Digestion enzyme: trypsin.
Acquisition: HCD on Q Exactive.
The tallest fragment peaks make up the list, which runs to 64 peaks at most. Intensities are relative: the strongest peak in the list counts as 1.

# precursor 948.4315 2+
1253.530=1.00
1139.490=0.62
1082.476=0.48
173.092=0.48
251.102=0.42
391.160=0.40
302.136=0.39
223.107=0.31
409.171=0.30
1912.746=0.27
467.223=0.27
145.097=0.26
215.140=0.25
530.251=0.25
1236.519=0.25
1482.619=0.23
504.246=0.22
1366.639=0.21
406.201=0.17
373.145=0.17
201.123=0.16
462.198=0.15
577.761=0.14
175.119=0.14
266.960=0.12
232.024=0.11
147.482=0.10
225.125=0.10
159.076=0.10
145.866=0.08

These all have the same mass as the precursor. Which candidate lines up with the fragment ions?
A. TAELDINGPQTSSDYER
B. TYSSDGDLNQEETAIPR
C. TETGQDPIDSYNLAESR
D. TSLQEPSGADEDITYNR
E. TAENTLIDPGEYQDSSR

A, namely TAELDINGPQTSSDYER. The number of matched b and y ions is 9 for A, 1 for B, 1 for C, 1 for D and 3 for E.

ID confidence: confident, 99%
Assigned peaks:
- 145.097: a2
- 173.092: b2
- 175.119: y1
- 302.136: b3
- 467.223: y3
- 530.251: b5
- 1082.476: y9
- 1139.490: y10
- 1236.519: y11-NH3
- 1253.530: y11
- 1366.639: y12